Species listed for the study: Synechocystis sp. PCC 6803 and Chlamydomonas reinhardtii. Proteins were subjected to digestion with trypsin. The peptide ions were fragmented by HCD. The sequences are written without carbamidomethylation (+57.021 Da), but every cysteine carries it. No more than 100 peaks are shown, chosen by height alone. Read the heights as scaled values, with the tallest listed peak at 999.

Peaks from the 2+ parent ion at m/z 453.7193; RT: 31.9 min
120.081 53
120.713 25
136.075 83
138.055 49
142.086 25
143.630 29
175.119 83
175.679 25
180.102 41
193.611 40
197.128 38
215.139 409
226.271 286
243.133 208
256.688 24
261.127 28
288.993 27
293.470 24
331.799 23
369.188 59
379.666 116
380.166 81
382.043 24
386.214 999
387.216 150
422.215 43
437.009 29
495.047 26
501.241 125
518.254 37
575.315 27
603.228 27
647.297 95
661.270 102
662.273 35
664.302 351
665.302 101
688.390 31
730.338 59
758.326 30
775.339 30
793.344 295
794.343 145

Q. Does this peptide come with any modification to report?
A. None to report.

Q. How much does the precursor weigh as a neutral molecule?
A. Applying (m/z − 1.00728) × 2 yields 905.424 Da.

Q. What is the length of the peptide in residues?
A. A total of 7 residues.

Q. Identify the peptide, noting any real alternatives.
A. IEYDPNR
Estimated confidence: very high

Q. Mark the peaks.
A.
m/z 386.214: y3
m/z 215.139: a2
m/z 664.302: y5
m/z 793.344: y6
m/z 243.133: b2
m/z 387.216: y3 iso1
m/z 794.343: y6 iso1
m/z 501.241: y4
m/z 665.302: y5 iso1
m/z 175.119: y1
m/z 136.075: imm Y
m/z 369.188: y3-17
m/z 775.339: y6-18

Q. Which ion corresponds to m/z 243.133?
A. The identity of the m/z 243.133 peak is b2: the first 2 residues (IE), charge 1+.

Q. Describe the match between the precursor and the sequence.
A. The m/z calculates to 453.7194, so the error is -0.3 ppm.

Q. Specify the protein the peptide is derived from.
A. Large ribosomal subunit protein uL2c (rpl2, Q8HTL2, Chlamydomonas reinhardtii), residues 83 to 89; the same sequence is also encoded elsewhere (other genes: 1).

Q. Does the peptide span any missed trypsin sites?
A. Missed cleavages: none.